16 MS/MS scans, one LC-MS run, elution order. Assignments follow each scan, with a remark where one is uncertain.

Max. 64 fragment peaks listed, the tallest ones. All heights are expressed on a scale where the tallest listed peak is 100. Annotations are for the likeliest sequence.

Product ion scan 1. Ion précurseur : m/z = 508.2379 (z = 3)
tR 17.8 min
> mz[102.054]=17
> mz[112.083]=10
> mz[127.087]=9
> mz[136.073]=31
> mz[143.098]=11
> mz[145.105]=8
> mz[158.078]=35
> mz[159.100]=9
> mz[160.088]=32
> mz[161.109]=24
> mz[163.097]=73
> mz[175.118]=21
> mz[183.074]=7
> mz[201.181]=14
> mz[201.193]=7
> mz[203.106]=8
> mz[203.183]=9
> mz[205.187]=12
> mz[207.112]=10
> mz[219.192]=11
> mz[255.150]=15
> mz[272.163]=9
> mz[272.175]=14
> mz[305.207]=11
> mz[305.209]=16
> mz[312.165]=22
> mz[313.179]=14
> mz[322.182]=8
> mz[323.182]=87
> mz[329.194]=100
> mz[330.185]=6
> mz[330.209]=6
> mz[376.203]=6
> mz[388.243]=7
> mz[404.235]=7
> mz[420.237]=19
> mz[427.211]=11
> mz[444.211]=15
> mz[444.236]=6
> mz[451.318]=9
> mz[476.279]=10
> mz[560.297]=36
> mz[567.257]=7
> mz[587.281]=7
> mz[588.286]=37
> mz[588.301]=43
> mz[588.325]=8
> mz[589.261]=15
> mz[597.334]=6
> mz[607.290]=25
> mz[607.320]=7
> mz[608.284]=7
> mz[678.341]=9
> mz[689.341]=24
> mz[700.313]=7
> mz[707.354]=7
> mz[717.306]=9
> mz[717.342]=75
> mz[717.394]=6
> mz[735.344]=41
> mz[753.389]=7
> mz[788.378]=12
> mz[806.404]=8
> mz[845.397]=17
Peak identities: no assignments
Hits: unassigned

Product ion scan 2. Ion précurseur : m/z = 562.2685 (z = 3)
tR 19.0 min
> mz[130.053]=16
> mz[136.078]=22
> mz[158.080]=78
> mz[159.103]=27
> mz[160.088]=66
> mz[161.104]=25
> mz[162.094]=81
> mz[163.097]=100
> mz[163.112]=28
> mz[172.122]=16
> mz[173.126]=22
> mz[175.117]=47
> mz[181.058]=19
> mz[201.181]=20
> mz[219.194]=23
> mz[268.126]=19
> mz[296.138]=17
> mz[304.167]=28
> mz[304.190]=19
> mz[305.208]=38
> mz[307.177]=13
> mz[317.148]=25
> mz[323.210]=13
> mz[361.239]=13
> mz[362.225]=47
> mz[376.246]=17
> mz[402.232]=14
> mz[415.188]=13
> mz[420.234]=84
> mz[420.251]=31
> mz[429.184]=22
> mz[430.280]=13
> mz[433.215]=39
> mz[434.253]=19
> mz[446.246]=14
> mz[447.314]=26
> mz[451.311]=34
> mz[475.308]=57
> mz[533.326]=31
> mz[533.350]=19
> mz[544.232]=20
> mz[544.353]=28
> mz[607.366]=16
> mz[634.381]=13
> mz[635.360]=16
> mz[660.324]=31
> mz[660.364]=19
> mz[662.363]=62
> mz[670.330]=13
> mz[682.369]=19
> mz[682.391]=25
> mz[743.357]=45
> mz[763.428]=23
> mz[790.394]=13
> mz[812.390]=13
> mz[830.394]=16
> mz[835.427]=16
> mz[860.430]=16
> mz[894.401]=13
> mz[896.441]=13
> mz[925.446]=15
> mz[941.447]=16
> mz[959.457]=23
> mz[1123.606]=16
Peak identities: 175.117 [y1 +R], 304.167 [y2 +E], 660.324 [y5 +VQE], 894.401 [y7 +SM(ox)], 420.234 [b1 +(itraq8)-D], 533.326 [b2 +L], 662.363 [b3 +E], 415.188 [y3-H2O], 544.232 [y4-NH3], 830.394 [y7-CH4SO], 860.430 [b5-H2O], 634.381 [a3]
Hits: {"(itraq8)-DLEESM(ox)VQEER": 0.80}

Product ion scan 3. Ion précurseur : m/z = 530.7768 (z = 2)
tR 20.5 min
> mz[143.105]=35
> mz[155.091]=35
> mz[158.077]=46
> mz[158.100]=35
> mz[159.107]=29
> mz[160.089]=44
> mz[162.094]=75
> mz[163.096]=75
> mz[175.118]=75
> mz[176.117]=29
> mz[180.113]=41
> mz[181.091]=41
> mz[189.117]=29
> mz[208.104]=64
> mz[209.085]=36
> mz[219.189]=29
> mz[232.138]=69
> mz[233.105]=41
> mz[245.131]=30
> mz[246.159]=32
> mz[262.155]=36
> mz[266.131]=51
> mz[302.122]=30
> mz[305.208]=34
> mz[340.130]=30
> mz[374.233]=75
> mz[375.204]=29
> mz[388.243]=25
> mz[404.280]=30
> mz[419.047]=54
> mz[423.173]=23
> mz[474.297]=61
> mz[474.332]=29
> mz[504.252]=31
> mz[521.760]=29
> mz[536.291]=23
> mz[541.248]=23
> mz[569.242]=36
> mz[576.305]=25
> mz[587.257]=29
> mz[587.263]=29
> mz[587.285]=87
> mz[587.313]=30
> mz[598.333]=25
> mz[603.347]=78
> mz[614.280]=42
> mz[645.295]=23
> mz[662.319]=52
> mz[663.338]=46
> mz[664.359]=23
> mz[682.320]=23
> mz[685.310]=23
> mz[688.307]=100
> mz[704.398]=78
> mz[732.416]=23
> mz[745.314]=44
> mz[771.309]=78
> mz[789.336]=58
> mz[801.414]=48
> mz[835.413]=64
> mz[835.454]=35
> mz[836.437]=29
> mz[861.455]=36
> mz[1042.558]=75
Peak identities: no assignments
Hits: none found

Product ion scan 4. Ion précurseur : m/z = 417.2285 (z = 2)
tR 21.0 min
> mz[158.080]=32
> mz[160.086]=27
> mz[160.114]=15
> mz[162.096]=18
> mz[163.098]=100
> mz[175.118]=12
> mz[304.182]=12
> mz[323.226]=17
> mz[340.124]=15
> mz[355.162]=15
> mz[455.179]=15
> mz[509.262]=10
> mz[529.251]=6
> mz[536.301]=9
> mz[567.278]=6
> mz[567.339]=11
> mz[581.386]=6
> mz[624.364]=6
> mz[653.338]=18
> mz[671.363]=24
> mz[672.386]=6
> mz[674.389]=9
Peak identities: no assignments
Hits: no peptide assigned

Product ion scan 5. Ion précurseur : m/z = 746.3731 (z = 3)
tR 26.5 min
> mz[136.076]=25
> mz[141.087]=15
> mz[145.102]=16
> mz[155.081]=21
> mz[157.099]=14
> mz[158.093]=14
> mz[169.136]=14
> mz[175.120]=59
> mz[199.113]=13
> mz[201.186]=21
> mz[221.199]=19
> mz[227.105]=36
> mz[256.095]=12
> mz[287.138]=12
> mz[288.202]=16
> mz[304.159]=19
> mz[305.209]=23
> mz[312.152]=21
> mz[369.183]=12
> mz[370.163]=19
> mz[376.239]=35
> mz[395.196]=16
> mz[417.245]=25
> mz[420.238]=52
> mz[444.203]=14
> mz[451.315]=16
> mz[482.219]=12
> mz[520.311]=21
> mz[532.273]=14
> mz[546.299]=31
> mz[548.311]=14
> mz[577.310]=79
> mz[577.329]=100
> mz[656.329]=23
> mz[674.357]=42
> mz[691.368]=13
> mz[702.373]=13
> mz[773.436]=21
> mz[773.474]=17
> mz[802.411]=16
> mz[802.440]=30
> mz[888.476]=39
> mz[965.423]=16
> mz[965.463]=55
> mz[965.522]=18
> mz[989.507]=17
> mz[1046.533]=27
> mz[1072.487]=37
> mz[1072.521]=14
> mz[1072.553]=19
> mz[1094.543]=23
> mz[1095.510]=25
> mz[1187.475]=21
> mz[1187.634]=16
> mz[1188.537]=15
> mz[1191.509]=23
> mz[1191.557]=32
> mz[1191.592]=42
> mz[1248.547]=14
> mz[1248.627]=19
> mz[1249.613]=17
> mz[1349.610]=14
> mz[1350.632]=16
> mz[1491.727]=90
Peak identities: no assignments
Hits: no confident match

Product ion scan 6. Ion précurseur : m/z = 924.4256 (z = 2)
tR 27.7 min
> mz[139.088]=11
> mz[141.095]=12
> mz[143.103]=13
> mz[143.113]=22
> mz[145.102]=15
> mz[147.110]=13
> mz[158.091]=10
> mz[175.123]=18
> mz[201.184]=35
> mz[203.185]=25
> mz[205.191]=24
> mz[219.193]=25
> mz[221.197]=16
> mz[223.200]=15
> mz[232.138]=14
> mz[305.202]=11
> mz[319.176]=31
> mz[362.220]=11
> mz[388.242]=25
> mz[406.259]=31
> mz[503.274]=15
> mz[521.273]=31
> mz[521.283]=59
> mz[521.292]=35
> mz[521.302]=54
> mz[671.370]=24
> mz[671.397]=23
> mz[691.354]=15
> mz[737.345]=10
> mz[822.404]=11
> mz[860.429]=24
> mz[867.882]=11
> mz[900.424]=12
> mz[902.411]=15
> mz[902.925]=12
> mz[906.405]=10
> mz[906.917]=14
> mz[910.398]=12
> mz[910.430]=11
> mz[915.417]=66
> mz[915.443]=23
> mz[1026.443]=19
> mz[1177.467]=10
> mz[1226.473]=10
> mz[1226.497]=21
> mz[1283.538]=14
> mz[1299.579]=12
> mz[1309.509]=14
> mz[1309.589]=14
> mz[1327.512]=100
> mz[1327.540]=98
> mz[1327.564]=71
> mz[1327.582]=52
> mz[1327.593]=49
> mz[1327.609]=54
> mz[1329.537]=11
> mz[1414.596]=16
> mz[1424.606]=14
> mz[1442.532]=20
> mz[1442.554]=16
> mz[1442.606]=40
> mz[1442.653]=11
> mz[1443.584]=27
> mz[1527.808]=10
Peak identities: no assignments
Hits: no peptide assigned

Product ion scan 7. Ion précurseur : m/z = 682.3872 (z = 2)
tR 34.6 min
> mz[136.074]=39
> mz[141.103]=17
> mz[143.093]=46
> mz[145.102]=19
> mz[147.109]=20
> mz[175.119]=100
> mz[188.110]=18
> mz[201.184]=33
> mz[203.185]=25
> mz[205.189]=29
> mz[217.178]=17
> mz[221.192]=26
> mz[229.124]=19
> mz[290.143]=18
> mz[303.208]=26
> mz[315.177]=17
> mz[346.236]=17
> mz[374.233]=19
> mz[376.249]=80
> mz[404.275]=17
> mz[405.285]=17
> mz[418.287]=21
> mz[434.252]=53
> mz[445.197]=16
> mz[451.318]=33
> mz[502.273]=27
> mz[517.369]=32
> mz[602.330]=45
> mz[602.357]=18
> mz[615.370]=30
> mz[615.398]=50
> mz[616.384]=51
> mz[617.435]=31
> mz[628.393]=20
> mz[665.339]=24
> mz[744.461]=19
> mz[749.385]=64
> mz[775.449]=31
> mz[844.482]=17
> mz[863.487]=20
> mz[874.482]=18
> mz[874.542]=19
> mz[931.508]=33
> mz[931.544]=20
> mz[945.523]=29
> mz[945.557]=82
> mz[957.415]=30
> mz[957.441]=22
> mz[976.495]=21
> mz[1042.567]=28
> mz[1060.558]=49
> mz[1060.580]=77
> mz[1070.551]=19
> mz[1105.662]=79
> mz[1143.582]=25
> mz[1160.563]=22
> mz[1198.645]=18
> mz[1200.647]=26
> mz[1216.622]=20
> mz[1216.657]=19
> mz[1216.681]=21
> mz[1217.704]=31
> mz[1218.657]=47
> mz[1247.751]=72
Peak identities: 175.119 [y1 +R], 290.143 [y2 +D], 434.252 [b1 +(itraq8)-E], 749.385 [b4 +SID], 844.482 [b5-H2O]
Hits: {"(itraq8)-ESIDLVLDR": 0.50}

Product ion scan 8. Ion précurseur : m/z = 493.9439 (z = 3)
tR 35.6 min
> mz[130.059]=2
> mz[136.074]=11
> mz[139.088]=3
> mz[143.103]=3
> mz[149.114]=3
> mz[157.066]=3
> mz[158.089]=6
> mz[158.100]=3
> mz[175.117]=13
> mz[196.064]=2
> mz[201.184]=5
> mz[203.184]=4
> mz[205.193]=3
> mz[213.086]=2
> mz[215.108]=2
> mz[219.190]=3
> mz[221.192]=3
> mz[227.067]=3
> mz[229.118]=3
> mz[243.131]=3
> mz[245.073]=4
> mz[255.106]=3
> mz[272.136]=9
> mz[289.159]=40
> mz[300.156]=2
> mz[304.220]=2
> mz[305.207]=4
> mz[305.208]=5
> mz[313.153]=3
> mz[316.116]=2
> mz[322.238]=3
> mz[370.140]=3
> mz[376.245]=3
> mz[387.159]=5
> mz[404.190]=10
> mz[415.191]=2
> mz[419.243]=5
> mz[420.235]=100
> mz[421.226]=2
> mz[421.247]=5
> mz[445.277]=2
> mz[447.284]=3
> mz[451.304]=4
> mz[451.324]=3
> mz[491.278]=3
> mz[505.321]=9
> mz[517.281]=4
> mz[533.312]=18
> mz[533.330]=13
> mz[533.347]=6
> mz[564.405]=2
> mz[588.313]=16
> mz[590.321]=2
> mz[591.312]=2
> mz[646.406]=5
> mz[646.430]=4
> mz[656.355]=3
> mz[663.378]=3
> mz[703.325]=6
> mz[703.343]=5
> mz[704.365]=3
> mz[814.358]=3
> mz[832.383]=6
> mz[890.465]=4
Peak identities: no assignments
Hits: unidentified

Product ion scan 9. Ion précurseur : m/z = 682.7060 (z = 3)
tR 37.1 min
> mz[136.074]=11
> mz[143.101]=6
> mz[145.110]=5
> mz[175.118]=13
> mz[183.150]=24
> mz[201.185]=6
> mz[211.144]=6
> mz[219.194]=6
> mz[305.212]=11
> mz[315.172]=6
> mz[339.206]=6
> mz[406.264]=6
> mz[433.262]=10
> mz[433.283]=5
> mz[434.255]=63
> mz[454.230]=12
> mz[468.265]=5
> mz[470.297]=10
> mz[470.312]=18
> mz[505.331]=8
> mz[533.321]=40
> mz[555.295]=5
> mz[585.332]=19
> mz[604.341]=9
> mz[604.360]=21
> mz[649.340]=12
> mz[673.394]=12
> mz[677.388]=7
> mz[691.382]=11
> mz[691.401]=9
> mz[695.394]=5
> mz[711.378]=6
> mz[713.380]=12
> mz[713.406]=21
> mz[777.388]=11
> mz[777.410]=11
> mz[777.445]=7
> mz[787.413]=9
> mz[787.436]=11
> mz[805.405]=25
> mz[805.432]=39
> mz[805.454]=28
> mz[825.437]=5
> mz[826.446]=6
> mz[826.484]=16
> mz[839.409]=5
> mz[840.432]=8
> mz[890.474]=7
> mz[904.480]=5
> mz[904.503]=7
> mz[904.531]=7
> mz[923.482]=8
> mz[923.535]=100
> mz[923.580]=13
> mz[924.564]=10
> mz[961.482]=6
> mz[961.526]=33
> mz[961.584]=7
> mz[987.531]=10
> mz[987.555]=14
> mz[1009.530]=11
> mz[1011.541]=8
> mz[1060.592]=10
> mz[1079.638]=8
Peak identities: 434.255 [b1 +(itraq8)-E], 533.321 [b2 +V], 604.360 [b3 +A], 691.401 [b4 +S], 805.432 [b5 +N], 787.436 [b5-H2O], 406.264 [a1], 505.331 [a2], 777.445 [a5], 305.212 [cleaved tag]
Hits: {"(itraq8)-EVASNTEMIQTSK(itraq8)": 0.25}

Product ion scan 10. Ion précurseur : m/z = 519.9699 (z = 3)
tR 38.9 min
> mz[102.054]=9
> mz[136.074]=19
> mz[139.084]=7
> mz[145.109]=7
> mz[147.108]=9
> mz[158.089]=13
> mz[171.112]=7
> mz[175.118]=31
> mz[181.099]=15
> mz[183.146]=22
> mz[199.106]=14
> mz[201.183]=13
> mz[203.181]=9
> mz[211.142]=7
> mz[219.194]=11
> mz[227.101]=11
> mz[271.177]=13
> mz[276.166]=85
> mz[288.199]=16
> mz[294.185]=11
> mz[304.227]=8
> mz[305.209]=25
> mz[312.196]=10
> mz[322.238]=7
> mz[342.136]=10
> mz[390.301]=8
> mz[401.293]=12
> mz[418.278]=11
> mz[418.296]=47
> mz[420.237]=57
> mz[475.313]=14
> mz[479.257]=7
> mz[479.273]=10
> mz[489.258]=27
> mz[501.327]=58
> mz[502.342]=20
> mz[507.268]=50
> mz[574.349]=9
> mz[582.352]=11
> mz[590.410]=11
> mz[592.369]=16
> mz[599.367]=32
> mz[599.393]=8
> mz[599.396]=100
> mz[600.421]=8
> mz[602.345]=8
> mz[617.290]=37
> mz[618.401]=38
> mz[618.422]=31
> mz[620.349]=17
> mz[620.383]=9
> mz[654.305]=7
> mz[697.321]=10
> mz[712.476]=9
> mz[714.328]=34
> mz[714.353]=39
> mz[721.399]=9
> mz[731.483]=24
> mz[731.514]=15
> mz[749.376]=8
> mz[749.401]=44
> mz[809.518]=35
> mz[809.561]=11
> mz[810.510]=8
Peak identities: 175.118 [y1 +R], 288.199 [y2 +L], 401.293 [y3 +I], 502.342 [y4 +T], 599.393 [y5 +P], 712.476 [y6 +L], 809.518 [y7 +P], 420.237 [b1 +(itraq8)-D], 507.268 [b2 +S], 620.349 [b3 +L], 749.401 [b4 +E], 271.177 [y2-NH3], 582.352 [y5-NH3], 489.258 [b2-H2O], 602.345 [b3-H2O], 479.273 [a2], 592.369 [a3], 721.399 [a4], 102.054 [immonium E]
Hits: {"(itraq8)-DSLEPLPTILR": 0.99}

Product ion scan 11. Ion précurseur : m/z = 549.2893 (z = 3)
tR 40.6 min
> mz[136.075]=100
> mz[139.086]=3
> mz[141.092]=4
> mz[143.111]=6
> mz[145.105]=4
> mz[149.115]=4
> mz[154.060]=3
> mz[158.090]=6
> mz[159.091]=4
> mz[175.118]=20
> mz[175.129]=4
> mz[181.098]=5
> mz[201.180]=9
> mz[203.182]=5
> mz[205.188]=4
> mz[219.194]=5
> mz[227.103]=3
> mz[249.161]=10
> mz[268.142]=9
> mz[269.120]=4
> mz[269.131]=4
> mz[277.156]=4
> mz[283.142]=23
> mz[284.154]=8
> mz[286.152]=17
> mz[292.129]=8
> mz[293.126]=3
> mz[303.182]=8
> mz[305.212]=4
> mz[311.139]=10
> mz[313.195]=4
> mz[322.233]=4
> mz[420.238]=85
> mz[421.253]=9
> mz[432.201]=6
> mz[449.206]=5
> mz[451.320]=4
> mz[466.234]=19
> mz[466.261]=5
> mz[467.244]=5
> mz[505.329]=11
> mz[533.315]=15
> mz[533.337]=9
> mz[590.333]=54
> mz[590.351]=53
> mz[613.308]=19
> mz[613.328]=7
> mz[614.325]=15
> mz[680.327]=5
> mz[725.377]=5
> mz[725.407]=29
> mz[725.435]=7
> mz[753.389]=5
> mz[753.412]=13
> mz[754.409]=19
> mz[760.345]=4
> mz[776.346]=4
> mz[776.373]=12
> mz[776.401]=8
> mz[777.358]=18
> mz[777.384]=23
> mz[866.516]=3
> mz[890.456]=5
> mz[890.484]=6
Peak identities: no assignments
Hits: none found

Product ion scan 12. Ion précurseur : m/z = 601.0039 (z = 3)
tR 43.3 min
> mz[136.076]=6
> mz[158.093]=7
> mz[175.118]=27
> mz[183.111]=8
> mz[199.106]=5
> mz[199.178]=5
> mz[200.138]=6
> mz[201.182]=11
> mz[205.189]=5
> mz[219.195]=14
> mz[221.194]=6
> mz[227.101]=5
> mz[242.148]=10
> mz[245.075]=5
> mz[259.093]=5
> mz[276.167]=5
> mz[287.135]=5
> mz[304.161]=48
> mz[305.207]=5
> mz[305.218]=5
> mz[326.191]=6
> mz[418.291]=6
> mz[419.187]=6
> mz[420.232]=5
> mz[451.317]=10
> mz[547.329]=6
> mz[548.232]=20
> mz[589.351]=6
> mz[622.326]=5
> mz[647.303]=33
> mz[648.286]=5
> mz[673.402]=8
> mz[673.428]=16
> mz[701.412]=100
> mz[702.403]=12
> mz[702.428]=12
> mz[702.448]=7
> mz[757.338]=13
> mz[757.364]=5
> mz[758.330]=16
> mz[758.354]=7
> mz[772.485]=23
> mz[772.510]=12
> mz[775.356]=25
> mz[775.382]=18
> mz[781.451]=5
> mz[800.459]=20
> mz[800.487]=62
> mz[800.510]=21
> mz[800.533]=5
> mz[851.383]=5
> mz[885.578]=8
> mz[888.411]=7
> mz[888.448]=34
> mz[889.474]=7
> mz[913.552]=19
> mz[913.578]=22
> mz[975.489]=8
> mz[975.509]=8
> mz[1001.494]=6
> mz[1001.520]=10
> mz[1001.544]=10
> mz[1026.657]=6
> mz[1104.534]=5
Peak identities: no assignments
Hits: no reliable match

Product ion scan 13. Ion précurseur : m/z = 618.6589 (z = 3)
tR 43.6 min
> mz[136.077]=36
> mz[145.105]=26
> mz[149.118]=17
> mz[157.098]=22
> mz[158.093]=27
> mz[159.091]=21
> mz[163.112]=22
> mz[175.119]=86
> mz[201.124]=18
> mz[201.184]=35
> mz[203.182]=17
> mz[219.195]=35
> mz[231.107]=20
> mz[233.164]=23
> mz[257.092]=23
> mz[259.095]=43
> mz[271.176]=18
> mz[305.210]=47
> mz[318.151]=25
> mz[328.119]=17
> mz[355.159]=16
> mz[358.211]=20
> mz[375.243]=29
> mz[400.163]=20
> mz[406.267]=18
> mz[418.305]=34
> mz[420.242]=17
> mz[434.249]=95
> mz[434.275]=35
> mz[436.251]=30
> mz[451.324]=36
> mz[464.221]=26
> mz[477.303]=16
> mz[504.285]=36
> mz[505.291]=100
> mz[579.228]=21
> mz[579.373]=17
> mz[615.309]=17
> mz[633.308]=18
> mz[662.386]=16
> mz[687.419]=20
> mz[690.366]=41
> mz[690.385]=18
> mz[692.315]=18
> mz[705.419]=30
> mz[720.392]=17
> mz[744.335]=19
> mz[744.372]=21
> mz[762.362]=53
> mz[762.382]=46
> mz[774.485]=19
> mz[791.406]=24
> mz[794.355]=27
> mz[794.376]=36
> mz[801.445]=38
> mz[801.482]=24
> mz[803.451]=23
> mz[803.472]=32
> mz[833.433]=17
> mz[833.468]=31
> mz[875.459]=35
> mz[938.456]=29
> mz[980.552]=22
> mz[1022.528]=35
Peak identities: 175.119 [y1 +R], 579.228 [y5], 692.315 [y6 +I], 938.456 [y8 +FV], 434.249 [b1 +(itraq8)-E], 690.366 [b4 +GQA], 803.451 [b5 +I], 158.093 [y1-NH3], 406.267 [a1], 305.210 [cleaved tag]
Hits: {"(itraq8)-EGQAIIFVIDSSDR": 0.75}

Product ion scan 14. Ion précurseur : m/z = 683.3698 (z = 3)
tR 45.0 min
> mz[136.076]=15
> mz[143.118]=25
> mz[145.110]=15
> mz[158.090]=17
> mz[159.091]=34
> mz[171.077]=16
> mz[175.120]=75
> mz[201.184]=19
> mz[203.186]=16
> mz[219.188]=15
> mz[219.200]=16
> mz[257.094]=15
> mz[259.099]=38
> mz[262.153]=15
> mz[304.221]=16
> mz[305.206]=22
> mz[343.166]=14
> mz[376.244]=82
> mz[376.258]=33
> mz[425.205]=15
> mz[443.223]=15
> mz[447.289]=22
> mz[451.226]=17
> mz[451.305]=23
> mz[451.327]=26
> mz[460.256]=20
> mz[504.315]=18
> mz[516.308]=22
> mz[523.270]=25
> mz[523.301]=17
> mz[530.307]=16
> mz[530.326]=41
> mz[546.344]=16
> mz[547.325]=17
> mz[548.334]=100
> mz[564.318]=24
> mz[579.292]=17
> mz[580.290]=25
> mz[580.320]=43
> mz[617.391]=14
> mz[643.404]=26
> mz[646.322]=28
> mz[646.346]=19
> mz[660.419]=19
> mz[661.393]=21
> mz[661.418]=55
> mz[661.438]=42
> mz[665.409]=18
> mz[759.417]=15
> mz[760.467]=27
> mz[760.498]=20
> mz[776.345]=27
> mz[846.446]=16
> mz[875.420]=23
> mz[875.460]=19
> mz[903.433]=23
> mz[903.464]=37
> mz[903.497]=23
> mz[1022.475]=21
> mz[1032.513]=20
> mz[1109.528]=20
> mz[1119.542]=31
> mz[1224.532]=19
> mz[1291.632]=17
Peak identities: 175.120 [y1 +R], 376.244 [b1 +(itraq8)-A], 447.289 [b2 +A], 504.315 [b3 +G], 660.419 [b4 +R], 158.090 [y1-NH3], 159.091 [immonium W], 661.418 [b4+i]
Hits: {"(itraq8)-AAGRGLPRAEQM(ox)AWGR as its M+1 isotope": 0.15, "(itraq8)-AAGRSQLGGISPC(cam)NSLR": 0.10}

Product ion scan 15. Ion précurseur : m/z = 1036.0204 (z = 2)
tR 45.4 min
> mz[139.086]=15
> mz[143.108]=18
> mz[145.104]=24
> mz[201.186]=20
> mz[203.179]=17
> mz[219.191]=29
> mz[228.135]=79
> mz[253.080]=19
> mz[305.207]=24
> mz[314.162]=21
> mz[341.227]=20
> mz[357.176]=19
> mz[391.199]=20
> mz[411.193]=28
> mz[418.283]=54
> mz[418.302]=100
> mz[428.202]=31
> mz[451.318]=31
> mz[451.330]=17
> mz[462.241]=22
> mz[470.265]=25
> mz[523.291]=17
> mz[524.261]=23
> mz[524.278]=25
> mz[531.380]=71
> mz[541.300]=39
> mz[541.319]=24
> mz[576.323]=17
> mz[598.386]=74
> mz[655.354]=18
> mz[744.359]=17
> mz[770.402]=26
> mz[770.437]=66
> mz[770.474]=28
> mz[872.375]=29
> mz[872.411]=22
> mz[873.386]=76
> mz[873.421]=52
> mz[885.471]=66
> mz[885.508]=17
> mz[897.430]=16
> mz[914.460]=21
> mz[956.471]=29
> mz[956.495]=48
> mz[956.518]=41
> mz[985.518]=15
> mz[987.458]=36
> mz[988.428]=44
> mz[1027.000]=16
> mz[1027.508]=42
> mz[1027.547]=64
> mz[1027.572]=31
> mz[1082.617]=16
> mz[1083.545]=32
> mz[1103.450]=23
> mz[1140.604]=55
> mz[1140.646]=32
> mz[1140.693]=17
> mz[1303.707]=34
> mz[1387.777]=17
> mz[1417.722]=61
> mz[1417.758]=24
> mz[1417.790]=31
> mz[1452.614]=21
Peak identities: no assignments
Hits: not identified

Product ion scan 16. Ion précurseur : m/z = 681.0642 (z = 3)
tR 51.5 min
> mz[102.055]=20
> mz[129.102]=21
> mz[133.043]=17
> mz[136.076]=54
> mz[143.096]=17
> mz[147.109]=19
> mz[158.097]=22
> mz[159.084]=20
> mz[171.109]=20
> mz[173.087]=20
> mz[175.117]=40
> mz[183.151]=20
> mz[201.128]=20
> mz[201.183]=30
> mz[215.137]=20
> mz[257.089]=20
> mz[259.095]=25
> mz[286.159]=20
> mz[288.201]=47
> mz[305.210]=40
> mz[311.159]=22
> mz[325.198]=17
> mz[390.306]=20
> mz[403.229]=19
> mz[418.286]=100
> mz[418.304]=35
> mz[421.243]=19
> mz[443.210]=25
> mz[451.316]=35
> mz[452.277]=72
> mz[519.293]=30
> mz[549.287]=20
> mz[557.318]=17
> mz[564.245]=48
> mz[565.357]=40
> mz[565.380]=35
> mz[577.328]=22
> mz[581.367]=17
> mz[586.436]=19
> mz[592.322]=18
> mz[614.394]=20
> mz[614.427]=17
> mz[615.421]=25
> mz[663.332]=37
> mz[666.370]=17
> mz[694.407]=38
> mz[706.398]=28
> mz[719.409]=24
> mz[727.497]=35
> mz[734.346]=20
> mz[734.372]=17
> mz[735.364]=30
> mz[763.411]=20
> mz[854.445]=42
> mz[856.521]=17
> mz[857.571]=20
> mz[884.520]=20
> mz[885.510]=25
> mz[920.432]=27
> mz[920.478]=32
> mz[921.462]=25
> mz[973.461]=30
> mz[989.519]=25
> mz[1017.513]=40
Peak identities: no assignments
Hits: not identified

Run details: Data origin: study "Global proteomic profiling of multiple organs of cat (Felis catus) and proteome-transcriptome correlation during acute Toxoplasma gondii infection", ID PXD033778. The sample derives from Felis catus. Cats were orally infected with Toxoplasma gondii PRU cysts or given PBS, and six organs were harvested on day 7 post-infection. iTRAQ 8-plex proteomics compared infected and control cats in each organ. Experimental condition: time: 7 days post-infection. Proteolytic enzyme: trypsin. MS instrument: TripleTOF 5600.